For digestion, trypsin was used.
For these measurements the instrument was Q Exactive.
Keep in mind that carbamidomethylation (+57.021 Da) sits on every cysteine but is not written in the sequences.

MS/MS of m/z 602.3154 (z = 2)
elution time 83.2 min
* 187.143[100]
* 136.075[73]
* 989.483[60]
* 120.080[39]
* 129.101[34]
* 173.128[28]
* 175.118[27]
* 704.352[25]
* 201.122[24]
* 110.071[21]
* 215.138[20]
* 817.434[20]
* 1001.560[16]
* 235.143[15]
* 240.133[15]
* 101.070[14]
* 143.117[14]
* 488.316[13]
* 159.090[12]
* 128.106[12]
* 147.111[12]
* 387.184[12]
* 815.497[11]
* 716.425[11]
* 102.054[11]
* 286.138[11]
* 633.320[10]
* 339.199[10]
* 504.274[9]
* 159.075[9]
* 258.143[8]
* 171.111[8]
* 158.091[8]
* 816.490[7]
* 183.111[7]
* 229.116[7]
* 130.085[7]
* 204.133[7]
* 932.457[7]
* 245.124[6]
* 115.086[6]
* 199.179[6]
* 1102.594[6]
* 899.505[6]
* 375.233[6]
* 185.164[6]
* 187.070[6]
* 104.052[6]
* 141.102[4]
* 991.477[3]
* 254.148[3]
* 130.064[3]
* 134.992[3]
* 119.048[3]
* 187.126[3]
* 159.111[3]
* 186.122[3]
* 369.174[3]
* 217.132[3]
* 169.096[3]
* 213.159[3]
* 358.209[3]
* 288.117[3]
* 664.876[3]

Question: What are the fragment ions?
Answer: 175.118 [y1 +R], 375.233 [y3 +LS], 504.274 [y4 +E], 633.320 [y5 +E], 704.352 [y6 +A], 817.434 [y7 +L], 932.457 [y8 +D], 989.483 [y9 +G], 215.138 [b2 +TL], 387.184 [b4 +GD], 158.091 [y1-NH3], 245.124 [y2-NH3], 358.209 [y3-NH3], 254.148 [b3-H2O], 369.174 [b4-H2O], 187.143 [a2], 286.138 [int(LGD)], 102.054 [E immonium]

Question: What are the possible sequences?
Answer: TLGDLAEELSR
Reliability: 0.99
Runners-up: none in contention
Likely also present: VTGEVLDILSR (2+, m/z 601.34): 201.122 [b2], 258.143 [b3], 488.316 [y4], 716.425 [y6], 815.497 [y7], 1001.560 [y9]